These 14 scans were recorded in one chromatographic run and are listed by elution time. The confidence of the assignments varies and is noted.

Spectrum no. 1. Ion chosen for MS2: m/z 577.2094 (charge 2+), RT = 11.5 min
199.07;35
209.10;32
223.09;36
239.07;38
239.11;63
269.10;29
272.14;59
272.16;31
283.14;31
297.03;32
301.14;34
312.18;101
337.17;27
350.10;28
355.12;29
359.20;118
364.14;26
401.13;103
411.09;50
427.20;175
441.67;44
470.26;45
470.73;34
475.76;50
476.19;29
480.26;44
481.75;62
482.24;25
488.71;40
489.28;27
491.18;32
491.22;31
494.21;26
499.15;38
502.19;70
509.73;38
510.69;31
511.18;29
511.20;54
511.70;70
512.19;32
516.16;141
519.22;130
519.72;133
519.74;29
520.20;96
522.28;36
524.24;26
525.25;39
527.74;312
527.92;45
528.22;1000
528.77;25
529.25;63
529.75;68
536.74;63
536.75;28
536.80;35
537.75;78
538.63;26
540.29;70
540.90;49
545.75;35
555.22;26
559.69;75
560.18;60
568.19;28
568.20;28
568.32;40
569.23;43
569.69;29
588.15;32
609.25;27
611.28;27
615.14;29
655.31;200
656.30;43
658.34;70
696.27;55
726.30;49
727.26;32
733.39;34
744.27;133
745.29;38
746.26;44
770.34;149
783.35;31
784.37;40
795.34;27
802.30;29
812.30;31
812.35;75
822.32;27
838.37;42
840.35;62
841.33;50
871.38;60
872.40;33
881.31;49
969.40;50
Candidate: S[+79.9663]DTDDIDHR
P(correct): 99%
Other possibilities: none in contention
Theoretical neutral mass: 1152.4085 Da | Precursor error: -3.7 ppm | Backbone bonds with an ion: 6 of 8 | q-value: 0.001 | Source protein: GPN-loop GTPase 1 (GPN1, Q9HCN4)
Explained peaks:
* 528.22 = parent-H3PO4(2+)
* 655.31 = y5
* 427.20 = y3
* 770.34 = y6
* 516.16 = b5-H3PO4
* 744.27 = b7-H3PO4
* 401.13 = b4-H3PO4
* 312.18 = y2
* 540.29 = y4
* 871.38 = y7
* 969.40 = y8-NH3
* 881.31 = b8-H3PO4
* 522.28 = y4-H2O
* 568.20 = parent-H2O(2+)

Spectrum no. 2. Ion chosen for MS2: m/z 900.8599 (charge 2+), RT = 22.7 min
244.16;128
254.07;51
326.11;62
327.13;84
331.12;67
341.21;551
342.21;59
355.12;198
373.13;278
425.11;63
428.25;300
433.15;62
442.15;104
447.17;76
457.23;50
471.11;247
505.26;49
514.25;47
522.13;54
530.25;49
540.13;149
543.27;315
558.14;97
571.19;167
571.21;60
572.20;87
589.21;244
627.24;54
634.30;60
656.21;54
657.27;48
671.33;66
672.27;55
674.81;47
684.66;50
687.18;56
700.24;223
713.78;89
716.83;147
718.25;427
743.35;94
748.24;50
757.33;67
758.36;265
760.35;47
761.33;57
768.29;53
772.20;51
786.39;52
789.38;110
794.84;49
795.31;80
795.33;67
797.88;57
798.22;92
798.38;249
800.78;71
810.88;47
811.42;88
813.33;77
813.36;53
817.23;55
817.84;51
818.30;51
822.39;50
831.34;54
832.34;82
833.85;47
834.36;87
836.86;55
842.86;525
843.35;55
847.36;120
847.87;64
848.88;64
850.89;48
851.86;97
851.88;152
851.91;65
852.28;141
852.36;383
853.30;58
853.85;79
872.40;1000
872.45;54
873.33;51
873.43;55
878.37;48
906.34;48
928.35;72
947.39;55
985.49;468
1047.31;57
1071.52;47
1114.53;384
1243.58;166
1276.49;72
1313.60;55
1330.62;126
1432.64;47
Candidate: SS[+79.9663]DTSEELNSQDSPPK
P(correct): 60%
Other possibilities: S[+79.9663]SDTSEELNSQDSPPK (35%)
Source protein: Na(+)/H(+) exchange regulatory cofactor NHE-RF1 (NHERF1, O14745)
Explained peaks for the first candidate:
* 872.40 = y8
* 341.21 = y3
* 985.49 = y9
* 718.25 = b7-H3PO4
* 1114.53 = y10
* 543.27 = y5
* 428.25 = y4
* 373.13 = b4-H3PO4
* 758.36 = y7
* 471.11 = b4
* 589.21 = b6-H3PO4
* 1243.58 = y11
* 851.88 = parent-H3PO4(2+)
* 540.13 = b5-H2O
* 244.16 = y2
* 1330.62 = y12
* 558.14 = b5
* 798.22 = b7-H2O
* 447.17 = TSEE internal
* 331.12 = SQD internal
* 671.33 = y6
* 687.18 = b6
* 1313.60 = y12-NH3
* 831.34 = b8-H3PO4

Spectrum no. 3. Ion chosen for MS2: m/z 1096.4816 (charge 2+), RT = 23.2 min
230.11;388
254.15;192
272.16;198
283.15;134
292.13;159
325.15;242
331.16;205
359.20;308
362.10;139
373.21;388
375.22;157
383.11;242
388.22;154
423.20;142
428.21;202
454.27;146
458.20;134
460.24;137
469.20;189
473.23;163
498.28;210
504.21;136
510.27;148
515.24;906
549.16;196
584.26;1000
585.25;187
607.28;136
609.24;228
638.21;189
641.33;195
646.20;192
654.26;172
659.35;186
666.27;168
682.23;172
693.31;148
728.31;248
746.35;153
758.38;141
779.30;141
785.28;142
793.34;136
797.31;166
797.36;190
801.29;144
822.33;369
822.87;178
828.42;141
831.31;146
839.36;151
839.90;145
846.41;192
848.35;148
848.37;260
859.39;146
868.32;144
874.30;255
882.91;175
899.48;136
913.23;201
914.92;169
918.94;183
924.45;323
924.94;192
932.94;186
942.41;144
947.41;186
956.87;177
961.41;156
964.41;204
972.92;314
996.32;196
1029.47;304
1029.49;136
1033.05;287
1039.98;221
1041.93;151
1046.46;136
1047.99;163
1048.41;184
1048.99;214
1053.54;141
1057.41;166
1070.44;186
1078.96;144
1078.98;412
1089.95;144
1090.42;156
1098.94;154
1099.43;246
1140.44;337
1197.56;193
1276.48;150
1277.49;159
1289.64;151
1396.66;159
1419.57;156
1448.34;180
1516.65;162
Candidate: TAVTATNVSAHGSQANS[+79.9663]PSTPN
P(correct): 55%
Other possibilities: TAVTATNVSAHGS[+79.9663]QANSPSTPN (20%)
Explained peaks for the first candidate:
* 584.26 = y6-H3PO4
* 515.24 = y5
* 230.11 = y2
* 373.21 = b4
* 972.92 = b20-H2O(2+)
* 331.16 = y3
* 272.16 = b3
* 641.33 = b7-H2O
* 254.15 = b3-H2O
* 932.94 = b20-H3PO4(2+)
* 1277.49 = y12 iso1
* 1396.66 = b15
* 839.36 = b17(2+)
* 1276.48 = y12
* 828.42 = b9-NH3
* 1053.54 = b11

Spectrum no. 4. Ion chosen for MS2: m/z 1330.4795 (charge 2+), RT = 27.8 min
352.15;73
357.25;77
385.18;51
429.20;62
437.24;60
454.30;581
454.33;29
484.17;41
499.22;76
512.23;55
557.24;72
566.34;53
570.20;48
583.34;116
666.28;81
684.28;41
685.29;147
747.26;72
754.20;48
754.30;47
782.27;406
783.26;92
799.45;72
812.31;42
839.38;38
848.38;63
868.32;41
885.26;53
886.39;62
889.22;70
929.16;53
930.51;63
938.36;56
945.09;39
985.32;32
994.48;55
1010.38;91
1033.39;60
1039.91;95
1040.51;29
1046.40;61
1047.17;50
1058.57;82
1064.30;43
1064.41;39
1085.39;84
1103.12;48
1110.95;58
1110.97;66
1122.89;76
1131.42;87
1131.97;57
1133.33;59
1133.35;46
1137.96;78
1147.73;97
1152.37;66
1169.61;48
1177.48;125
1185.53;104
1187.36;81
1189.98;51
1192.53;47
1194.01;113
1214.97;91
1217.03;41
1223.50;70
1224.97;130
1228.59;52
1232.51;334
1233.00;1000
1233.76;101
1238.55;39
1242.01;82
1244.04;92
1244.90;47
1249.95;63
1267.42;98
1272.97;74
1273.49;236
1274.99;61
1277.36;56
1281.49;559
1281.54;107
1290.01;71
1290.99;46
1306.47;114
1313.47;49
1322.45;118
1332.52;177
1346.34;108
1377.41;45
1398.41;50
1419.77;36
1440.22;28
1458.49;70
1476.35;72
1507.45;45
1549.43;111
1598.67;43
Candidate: no peptide assigned

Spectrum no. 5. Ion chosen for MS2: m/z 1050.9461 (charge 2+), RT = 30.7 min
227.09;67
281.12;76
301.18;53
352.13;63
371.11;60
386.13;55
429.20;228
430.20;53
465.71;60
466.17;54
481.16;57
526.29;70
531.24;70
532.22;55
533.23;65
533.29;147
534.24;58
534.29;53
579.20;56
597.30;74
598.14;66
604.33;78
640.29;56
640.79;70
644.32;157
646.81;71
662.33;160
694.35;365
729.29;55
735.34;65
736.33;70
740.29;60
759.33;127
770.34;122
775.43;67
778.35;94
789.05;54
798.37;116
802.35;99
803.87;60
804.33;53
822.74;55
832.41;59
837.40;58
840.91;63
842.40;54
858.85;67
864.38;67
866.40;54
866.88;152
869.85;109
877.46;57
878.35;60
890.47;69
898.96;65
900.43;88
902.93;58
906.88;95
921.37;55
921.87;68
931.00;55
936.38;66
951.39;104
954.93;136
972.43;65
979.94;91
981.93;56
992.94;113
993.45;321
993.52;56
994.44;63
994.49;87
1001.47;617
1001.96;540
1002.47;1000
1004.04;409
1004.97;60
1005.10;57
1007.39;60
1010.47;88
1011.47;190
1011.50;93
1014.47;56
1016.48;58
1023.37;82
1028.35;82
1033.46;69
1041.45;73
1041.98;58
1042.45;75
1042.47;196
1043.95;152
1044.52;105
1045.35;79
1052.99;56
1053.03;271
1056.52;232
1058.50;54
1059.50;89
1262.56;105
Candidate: IDEAES[+79.9663]LNDEELEEKEK at M+1
P(correct): 60%
Other possibilities: none in contention
Explained peaks:
* 1001.47 = parent-H3PO4(2+)
* 429.20 = b4
* 662.33 = y5
* 644.32 = y5-H2O
* 533.29 = y4
* 1262.56 = y10
* 1041.45 = parent-H2O(2+)
* 775.43 = y6
* 936.38 = y15(2+)
* 1016.48 = y8-NH3

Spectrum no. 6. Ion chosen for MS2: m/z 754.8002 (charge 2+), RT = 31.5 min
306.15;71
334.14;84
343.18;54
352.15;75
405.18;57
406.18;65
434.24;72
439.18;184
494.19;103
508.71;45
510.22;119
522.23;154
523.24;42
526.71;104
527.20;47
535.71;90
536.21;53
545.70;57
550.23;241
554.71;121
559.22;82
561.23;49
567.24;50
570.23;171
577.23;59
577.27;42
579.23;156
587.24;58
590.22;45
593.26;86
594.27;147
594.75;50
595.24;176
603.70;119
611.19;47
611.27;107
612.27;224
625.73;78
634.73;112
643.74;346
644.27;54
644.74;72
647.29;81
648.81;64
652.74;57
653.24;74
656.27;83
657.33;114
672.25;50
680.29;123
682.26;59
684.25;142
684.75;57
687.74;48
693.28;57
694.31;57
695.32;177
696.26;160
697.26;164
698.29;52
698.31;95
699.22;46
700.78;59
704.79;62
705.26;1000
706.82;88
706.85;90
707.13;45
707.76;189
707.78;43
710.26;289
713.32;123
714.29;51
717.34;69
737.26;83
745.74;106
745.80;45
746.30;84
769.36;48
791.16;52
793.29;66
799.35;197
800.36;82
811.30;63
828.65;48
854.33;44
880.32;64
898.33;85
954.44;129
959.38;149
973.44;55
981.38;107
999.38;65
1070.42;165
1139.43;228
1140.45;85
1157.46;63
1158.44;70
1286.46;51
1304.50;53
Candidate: ATS[+79.9663]PLC[+57.0215]TSTASM[+15.9949]VS
P(correct): 90%
Other possibilities: AT[+79.9663]SPLC[+57.0215]TSTASM[+15.9949]VS (10%)
Theoretical neutral mass: 1507.5936 Da | Precursor error: -5.1 ppm | Backbone bonds with an ion: 8 of 13 | Source protein: CAP-Gly domain-containing linker protein 1 (CLIP1, P30622)
Explained peaks for the first candidate:
* 710.26 = b6
* 550.23 = b5
* 1139.43 = b11-H2O
* 612.27 = b6-H3PO4
* 799.35 = y8
* 439.18 = y4
* 1070.42 = b10
* 522.23 = a5
* 959.38 = y9
* 680.29 = y7-H2O
* 713.32 = b7-H3PO4
* 510.22 = y5
* 981.38 = b9-H2O
* 611.27 = y6
* 698.31 = y7
* 593.26 = y6-H2O
* 898.33 = b8
* 334.14 = y3-H2O
* 746.30 = parent-NH3(2+)
* 800.36 = b8-H3PO4
* 352.15 = y3
* 793.29 = b7-H2O
* 999.38 = b9
* 880.32 = b8-H2O
* 1157.46 = b11
* 811.30 = b7
* 682.26 = a6
* 405.18 = ASM[+15.9949]V internal
* 1304.50 = b12
* 1286.46 = b12-H2O
* 745.80 = parent-H2O(2+)

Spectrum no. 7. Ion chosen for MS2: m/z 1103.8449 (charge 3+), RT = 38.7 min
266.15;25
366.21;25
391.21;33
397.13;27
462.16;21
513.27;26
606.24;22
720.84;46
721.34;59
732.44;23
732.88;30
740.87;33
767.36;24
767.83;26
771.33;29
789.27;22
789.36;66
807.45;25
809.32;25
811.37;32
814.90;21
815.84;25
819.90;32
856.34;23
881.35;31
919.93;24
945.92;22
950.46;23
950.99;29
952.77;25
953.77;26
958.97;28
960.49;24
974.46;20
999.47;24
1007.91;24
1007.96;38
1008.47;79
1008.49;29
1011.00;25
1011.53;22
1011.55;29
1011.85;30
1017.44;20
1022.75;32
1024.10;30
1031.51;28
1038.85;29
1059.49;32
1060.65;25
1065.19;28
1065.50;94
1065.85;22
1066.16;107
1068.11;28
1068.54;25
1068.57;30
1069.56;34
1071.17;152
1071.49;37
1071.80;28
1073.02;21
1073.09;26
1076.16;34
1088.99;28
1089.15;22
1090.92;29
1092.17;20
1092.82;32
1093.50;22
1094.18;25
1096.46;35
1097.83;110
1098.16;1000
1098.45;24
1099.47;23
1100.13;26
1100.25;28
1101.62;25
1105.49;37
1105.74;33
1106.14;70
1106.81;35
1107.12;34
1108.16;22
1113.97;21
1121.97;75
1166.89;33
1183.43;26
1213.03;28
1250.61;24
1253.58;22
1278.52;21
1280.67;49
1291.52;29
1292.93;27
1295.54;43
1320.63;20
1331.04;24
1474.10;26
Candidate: unidentified

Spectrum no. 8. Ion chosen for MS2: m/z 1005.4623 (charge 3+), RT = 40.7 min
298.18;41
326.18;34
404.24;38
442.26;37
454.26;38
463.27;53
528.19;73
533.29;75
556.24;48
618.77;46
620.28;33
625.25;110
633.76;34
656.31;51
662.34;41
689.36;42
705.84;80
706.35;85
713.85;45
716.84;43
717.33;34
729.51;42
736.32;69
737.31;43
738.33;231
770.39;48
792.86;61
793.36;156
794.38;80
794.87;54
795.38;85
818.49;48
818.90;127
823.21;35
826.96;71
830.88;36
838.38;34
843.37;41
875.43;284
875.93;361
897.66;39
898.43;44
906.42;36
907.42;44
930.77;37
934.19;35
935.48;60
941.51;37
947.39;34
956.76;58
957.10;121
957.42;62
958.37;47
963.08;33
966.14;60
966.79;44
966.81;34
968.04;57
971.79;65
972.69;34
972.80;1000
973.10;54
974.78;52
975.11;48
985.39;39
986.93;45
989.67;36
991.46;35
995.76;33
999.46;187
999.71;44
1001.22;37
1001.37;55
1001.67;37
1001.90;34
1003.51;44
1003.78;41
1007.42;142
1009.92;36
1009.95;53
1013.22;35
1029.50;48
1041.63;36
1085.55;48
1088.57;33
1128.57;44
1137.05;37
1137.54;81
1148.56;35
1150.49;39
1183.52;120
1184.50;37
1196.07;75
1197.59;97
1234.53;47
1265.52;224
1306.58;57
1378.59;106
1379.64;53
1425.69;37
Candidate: unknown

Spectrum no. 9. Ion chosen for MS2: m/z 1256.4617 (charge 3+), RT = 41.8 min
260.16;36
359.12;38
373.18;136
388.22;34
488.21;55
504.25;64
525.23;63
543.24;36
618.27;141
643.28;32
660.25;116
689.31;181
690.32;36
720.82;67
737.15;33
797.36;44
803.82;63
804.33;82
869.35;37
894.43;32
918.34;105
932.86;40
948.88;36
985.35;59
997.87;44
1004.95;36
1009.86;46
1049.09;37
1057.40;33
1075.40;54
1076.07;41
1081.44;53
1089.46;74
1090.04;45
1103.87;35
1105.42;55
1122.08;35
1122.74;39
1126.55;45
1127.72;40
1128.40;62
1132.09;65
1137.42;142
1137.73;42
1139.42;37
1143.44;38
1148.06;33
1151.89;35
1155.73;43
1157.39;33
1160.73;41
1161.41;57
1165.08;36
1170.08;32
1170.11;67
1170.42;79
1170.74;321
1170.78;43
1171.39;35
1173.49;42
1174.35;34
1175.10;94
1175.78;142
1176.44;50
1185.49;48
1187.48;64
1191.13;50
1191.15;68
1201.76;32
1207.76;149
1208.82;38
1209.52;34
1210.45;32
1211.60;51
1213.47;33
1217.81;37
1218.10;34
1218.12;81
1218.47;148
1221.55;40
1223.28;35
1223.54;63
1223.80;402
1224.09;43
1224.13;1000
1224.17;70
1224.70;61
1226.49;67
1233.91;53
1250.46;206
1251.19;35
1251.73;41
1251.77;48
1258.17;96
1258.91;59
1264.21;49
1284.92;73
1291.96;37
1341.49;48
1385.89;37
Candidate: TRDDGDEEGLLTHS[+79.9663]EEELEHS[+79.9663]QDT[+79.9663]DADDGALQ
P(correct): 50%
Other possibilities: TRDDGDEEGLLT[+79.9663]HSEEELEHS[+79.9663]QDT[+79.9663]DADDGALQ (30%)
Explained peaks for the first candidate:
* 1224.13 = parent-H3PO4(3+) iso1
* 1223.80 = parent-H3PO4(3+)
* 1170.74 = y30(3+)
* 1250.46 = parent-H2O(3+)
* 689.31 = y7
* 618.27 = y6
* 373.18 = b3
* 660.25 = b6
* 918.34 = b8
* 804.33 = y8
* 803.82 = b14(2+)
* 985.35 = y9
* 488.21 = b4
* 932.86 = b16(2+)
* 260.16 = y2
* 1004.95 = b18-H3PO4(2+)
* 388.22 = y4
* 643.28 = b12-NH3(2+)

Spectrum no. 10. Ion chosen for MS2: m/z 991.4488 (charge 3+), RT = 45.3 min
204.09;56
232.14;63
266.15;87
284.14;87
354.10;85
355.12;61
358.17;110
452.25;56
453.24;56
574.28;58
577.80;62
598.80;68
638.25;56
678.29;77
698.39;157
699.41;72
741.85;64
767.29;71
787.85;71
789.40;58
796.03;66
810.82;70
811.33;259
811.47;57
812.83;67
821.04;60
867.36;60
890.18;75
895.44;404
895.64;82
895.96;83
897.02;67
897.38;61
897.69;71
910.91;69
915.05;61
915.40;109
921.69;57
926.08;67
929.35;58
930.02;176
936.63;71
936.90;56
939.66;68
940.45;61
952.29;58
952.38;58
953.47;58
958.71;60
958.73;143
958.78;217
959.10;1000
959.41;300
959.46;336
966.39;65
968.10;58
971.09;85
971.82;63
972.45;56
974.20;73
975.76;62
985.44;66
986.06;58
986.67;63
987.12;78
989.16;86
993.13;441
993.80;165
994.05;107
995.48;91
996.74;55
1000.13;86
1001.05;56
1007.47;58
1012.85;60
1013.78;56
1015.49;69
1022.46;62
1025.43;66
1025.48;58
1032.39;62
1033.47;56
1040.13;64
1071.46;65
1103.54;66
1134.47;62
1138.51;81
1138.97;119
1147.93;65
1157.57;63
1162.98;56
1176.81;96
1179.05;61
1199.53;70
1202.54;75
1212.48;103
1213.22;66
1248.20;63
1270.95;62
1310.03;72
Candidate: ATGAGLS[+79.9663]ESEAEPDGDHNITELPQAVAGR
P(correct): 65%
Other possibilities: ATGAGLSES[+79.9663]EAEPDGDHNITELPQAVAGR (15%)
Explained peaks for the first candidate:
* 895.44 = y17(2+)
* 958.78 = parent-H3PO4(3+)
* 698.39 = y7
* 358.17 = b5
* 995.48 = y19(2+)
* 1202.54 = y23-H3PO4(2+)
* 767.29 = b8
* 985.44 = parent-H2O(3+)
* 1103.54 = y21(2+)
* 966.39 = b19(2+)
* 232.14 = y2
* 789.40 = y15(2+)
* 811.47 = y8
* 638.25 = b7
* 453.24 = b6-H2O

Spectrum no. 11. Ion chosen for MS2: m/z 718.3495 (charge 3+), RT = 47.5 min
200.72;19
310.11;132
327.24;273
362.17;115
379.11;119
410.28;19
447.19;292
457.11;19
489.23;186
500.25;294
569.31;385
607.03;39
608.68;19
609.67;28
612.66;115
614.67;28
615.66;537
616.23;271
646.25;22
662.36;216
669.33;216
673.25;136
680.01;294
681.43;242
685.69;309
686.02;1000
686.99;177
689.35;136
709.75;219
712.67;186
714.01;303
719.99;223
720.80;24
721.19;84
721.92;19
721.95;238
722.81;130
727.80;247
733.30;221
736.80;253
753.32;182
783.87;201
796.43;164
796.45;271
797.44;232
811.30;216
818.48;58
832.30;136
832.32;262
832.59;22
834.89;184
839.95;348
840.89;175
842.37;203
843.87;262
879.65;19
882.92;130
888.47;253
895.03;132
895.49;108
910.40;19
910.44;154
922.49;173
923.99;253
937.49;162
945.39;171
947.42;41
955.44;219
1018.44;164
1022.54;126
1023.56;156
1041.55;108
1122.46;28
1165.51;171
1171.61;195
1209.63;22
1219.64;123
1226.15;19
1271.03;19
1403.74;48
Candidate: PNS[+79.9663]PSPTALAFGDHPIVQPK
P(correct): 45%
Other possibilities: PNSPS[+79.9663]PTALAFGDHPIVQPK (20%)
Explained peaks for the first candidate:
* 569.31 = y10(2+)
* 685.69 = parent-H3PO4(3+)
* 832.32 = b8
* 727.80 = b14-H2O(2+)
* 681.43 = y6
* 955.44 = b18(2+)
* 712.67 = parent-NH3(3+)
* 922.49 = y18-H3PO4(2+)
* 945.39 = b9
* 818.48 = y7

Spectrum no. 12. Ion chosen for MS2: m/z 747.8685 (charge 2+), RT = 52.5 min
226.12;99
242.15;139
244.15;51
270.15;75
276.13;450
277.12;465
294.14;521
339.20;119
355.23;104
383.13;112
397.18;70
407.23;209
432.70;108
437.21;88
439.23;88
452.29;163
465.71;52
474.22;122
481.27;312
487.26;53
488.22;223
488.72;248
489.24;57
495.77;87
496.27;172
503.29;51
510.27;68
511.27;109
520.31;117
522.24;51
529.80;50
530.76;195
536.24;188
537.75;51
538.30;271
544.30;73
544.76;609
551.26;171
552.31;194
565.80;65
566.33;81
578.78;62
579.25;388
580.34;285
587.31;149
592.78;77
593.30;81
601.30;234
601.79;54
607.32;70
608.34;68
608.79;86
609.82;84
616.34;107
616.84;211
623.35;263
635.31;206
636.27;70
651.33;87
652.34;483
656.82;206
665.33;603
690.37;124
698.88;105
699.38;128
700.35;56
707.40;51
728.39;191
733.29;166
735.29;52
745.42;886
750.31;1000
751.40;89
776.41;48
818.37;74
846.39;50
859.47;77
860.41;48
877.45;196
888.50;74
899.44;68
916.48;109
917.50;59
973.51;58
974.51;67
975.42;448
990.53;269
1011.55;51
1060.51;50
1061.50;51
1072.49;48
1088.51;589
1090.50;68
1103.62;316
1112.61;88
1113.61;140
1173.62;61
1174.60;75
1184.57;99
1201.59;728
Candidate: SKS[+79.9663]PVGNPQLIQF
P(correct): 55%
Other possibilities: S[+79.9663]KSPVGNPQLIQF (40%)
Source protein: Meiosis regulator and mRNA stability factor 1 (MARF1, Q9Y4F3)
Explained peaks for the first candidate:
* 750.31 = b7
* 745.42 = y6
* 1201.59 = b11
* 544.76 = b10(2+)
* 665.33 = b12(2+)
* 1088.51 = b10
* 294.14 = y2
* 652.34 = b7-H3PO4
* 277.12 = y2-NH3
* 276.13 = y2-H2O
* 975.42 = b9
* 579.25 = b5
* 1103.62 = b11-H3PO4
* 481.27 = b5-H3PO4
* 580.34 = PQLIQ internal
* 538.30 = b6-H3PO4
* 990.53 = b10-H3PO4
* 488.72 = b9(2+) iso1
* 601.30 = b11(2+)
* 488.22 = b9(2+)
* 407.23 = y3
* 656.82 = b12-NH3(2+)
* 877.45 = b9-H3PO4
* 552.31 = b11-H3PO4(2+)
* 728.39 = y6-NH3
* 536.24 = b10-NH3(2+)
* 551.26 = a5
* 733.29 = b7-NH3
* 452.29 = PQLI internal
* 242.15 = QL internal
* 699.38 = parent-H3PO4(2+) iso1
* 339.20 = PQL internal
* 520.31 = y4
* 383.13 = b3
* 916.48 = y8
* 616.34 = b12-H3PO4(2+)
* 698.88 = parent-H3PO4(2+)
* 355.23 = QLI internal
* 226.12 = PQ internal
* 1184.57 = b11-NH3
* 1112.61 = y10
* 439.23 = b9-H3PO4(2+)
* 593.30 = PVGNPQ internal
* 592.78 = b11-NH3(2+)
* 859.47 = y7
* 397.18 = GNPQ internal
* 636.27 = b6
* 503.29 = y4-NH3
* 1060.51 = a10

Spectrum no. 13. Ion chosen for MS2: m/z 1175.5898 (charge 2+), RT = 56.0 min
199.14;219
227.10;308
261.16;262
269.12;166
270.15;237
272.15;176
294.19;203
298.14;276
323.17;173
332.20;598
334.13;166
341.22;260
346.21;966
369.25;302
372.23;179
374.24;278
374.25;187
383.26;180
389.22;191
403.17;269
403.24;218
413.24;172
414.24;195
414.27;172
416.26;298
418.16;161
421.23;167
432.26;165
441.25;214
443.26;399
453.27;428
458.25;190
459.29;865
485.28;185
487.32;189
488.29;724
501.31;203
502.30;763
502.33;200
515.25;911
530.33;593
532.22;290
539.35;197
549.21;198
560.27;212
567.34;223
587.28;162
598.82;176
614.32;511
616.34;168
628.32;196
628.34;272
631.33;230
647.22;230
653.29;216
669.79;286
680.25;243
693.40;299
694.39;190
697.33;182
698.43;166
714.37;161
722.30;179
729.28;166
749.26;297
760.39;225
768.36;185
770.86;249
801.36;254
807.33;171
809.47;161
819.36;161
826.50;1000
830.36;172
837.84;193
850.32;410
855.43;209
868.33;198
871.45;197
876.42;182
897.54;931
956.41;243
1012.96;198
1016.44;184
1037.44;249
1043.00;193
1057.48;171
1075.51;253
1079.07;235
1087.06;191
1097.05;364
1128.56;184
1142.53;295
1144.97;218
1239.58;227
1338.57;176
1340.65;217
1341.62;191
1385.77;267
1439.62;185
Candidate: unidentified

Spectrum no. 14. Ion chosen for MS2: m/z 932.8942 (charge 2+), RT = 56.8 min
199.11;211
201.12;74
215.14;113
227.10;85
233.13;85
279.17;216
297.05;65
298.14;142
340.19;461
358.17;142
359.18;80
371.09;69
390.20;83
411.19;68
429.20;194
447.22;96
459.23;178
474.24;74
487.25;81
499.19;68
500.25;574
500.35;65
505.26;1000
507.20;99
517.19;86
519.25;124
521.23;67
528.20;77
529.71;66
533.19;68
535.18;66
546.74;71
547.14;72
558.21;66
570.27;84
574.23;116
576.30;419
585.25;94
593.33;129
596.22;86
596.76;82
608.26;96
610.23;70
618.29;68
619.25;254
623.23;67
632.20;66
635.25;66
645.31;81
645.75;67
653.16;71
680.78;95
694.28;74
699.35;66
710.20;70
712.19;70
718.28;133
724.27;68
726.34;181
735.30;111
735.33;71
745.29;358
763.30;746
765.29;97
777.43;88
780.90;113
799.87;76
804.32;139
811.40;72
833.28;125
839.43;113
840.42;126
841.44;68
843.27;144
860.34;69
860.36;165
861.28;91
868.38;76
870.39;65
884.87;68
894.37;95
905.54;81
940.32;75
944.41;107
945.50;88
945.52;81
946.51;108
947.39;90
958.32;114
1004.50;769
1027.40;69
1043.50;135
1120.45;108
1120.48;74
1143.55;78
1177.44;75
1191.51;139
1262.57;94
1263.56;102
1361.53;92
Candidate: LDTFC[+57.0215]GS[+79.9663]PPYAAPELF
P(correct): 65%
Other possibilities: LDT[+79.9663]FC[+57.0215]GSPPYAAPELF (25%)
Explained peaks for the first candidate:
* 505.26 = y4
* 1004.50 = y9
* 763.30 = b7-H3PO4
* 500.25 = PPYAA internal
* 340.19 = PEL internal
* 576.30 = y5
* 619.25 = b5-H2O
* 279.17 = y2
* 459.23 = b4-H2O
* 860.36 = b8-H3PO4
* 843.27 = b7-H2O
* 298.14 = APE internal
* 1191.51 = b11-H3PO4
* 833.28 = a7
* 958.32 = b8
* 861.28 = b7
* 390.20 = y3-H2O
* 487.25 = y4-H2O
* 940.32 = b8-H2O
* 201.12 = a2
* 694.28 = b6
* 1120.48 = b10-H3PO4

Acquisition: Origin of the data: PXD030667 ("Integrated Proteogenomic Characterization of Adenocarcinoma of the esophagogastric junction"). In terms of species, the sample is from Homo sapiens. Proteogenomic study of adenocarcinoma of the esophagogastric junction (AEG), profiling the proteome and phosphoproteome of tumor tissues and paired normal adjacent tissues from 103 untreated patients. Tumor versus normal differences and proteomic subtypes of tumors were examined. Enzymatic digestion was performed using trypsin. The instrument was autoflex.